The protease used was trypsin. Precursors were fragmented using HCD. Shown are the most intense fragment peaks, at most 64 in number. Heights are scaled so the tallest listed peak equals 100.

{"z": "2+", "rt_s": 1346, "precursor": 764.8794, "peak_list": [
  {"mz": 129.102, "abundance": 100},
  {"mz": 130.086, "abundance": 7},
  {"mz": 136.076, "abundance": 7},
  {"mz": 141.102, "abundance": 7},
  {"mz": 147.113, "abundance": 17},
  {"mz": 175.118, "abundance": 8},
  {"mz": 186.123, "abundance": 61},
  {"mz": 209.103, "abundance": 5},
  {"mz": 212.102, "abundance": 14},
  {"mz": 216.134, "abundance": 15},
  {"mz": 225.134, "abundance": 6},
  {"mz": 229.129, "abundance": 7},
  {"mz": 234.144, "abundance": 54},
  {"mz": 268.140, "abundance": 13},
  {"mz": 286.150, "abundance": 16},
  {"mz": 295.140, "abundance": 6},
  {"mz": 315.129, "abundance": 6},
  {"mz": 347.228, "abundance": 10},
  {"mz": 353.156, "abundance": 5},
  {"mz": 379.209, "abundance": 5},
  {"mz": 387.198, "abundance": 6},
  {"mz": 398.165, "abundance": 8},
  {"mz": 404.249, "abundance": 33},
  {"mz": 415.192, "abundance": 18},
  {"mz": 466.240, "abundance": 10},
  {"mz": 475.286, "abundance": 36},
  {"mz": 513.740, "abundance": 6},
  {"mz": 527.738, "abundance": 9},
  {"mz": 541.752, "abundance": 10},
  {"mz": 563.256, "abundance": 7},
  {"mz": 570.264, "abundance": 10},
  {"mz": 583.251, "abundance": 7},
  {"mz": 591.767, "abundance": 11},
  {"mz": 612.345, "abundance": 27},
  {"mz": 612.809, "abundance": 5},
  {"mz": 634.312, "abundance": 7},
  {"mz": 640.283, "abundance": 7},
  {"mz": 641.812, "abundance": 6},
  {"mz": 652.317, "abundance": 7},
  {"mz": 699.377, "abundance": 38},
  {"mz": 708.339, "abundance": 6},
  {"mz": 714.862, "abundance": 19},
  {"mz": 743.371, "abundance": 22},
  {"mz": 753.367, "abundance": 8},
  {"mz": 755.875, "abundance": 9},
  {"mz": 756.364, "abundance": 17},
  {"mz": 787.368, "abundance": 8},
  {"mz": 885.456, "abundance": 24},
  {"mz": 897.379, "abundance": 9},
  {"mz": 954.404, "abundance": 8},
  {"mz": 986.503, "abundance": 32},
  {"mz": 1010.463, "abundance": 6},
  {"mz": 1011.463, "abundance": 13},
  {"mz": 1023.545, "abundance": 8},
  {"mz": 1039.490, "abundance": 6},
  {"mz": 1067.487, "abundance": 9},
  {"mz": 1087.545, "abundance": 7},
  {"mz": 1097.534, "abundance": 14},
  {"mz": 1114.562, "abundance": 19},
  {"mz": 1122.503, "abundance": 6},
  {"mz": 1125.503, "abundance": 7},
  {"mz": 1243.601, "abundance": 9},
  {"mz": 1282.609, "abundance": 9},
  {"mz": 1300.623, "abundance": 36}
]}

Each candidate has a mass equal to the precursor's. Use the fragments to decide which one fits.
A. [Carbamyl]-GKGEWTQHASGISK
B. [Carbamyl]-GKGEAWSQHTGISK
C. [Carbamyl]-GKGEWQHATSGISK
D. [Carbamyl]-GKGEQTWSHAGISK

Answer: D
b and y ions matched to peaks: 15 for A, 14 for B, 14 for C and 20 for D.

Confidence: high, 99%
Assigned peaks:
147.113	y1 +K
234.144	y2 +S
347.228	y3 +I
404.249	y4 +G
475.286	y5 +A
612.345	y6 +H
699.377	y7 +S
885.456	y8 +W
986.503	y9 +T
1114.562	y10 +Q
1243.601	y11 +E
1300.623	y12 +G
714.862	y13²⁺ +K
229.129	b2 +[Carbamyl]-GK
286.150	b3 +G
415.192	b4 +E
527.738	b9²⁺
1125.503	b10 +A
563.256	b10²⁺
591.767	b11²⁺ +G
129.102	y1-H2O
130.086	y1-NH3
216.134	y2-H2O
1097.534	y10-NH3
1282.609	y12-H2O
641.812	y12-H2O²⁺
212.102	b2-NH3
268.140	b3-H2O
398.165	b4-NH3
583.251	b11-NH3²⁺
387.198	a4
755.875	prec-H2O²⁺
756.364	prec-NH3²⁺
186.123	int KG
209.103	int HA
315.129	int GEQ
353.156	int SHAG
379.209	int HAGI